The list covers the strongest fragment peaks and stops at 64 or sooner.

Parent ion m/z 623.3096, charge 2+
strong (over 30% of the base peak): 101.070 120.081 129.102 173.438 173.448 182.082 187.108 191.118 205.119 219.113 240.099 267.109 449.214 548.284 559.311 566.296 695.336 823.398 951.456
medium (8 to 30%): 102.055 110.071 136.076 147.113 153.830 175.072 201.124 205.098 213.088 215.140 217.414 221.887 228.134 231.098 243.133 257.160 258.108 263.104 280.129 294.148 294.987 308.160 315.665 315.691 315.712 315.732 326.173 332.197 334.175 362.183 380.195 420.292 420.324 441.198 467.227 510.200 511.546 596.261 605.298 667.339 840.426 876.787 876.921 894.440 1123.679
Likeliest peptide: HELSVEQQLY [confident, 99%]
Mods: none
Elemental formula: C55H84N14O19
Precursor mass error: +0.7 ppm
Explained intensity: 35%
Cleavages seen: 8 of 9
Protein: Transcription initiation factor TFIID subunit 6 (TAF6, P49848)
Residues: 214-223
Species: Homo sapiens
Fragment ions: 101.070: immonium Q; 102.055: immonium E; 110.071: immonium H; 136.076: immonium Y; 182.082: y1; 267.109: b2; 362.183: b3-H2O; 380.195: b3; 449.214: b4-H2O; 467.227: b4; 548.284: b5-H2O; 566.296: b5; 667.339: a6; 695.336: b6; 823.398: b7; 951.456: b8

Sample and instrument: Sample species: Homo sapiens. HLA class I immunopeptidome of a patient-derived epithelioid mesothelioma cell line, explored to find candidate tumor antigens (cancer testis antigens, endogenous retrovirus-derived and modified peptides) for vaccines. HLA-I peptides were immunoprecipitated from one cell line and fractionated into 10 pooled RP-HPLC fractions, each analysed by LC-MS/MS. Note that the peptides were measured with no protease digestion. Measured on Orbitrap Fusion.